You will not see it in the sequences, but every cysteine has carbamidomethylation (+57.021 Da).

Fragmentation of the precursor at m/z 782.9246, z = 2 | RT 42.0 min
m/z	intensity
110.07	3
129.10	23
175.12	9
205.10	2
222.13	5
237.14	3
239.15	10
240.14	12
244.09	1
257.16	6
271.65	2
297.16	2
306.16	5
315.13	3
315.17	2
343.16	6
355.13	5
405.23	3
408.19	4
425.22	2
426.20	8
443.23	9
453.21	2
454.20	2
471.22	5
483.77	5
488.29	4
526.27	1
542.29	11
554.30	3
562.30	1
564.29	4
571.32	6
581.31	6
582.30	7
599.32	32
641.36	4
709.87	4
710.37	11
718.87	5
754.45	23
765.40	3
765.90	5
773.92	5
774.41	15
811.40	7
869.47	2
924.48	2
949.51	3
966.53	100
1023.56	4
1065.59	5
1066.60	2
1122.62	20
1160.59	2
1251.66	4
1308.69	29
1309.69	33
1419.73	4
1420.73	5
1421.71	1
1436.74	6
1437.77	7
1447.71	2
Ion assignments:
  175.12 y1+
  306.16 y2+
  405.23 y3+
  542.29 y4+
  641.36 y5+
  754.45 y6+
  869.47 y7+
  966.53 y8+
  483.77 y8++
  1065.59 y9+
  1122.62 y10+
  1251.66 y11+
  1308.69 y12+
  1436.74 y13+
  718.87 y13++
  257.16 b2+
  443.23 b4+
  599.32 b6+
  811.40 b8+
  924.48 b9+
  1023.56 b10+
  709.87 y13-H2O++
  710.37 y13-NH3++
  239.15 b2-H2O+
  240.14 b2-NH3+
  297.16 b3-NH3+
  425.22 b4-H2O+
  426.20 b4-NH3+
  581.31 b6-H2O+
  582.30 b6-NH3+
  571.32 a6+
  773.92 precursor-H2O++
  774.41 precursor-NH3++
  237.14 internal-VH
  244.09 internal-GEG
  315.13 internal-QGE
  343.16 internal-GEGV
  562.30 internal-PDLVH
  110.07 imm(H)
  1309.69 y12+ iso1
Suggested sequence: KQGEGVPDLVHVMR
Conf.: 0.99
Mods: none
Explained intensity: 82%
Species: Homo sapiens
Residues whose order the peaks leave open: none

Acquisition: Biological source: Homo sapiens. Cleaved with trypsin. Dissociation method: HCD.